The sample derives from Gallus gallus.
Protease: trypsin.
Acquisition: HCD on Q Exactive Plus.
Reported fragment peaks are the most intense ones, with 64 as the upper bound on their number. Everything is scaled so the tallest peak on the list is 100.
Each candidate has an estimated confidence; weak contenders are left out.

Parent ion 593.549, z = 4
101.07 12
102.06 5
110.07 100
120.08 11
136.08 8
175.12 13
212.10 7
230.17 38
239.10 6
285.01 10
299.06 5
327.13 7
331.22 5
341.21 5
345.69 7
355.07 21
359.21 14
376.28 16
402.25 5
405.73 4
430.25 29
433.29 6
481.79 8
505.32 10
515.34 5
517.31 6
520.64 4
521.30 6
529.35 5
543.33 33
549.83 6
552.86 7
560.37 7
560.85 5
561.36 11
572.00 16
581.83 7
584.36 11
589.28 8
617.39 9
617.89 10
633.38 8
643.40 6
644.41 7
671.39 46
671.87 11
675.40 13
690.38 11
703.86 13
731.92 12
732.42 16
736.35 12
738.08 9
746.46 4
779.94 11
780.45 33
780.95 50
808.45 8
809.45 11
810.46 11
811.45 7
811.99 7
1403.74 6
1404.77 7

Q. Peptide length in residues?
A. Peptide length = 15 residues.

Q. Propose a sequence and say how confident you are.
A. [TMT6plex]-EM[Oxidation]VK[TMT6plex]AEEDTQFNYHR - 0.99

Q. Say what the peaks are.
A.
ion	m/z
imm(Q)	101.07
imm(E)	102.06
imm(H)	110.07
imm(F)	120.08
imm(Y)	136.08
y1	175.12
whole tag	230.17
a1	331.22
b1	359.21
b4^2	481.79
b5^2	517.31
b6^2	581.83
y4	589.28
b8^2	703.86
y5	736.35

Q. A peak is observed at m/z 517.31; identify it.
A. Peak at m/z 517.31, assigned b5^2: the first 5 residues (EMVKA), charge 2+.

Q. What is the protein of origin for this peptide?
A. Structural maintenance of chromosomes protein (SMC1, Q8AWB7), residues 174 to 188.

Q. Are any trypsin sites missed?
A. 1; cleavage was missed after K4.

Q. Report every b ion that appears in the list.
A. b1, b4, b5, b6 and b8.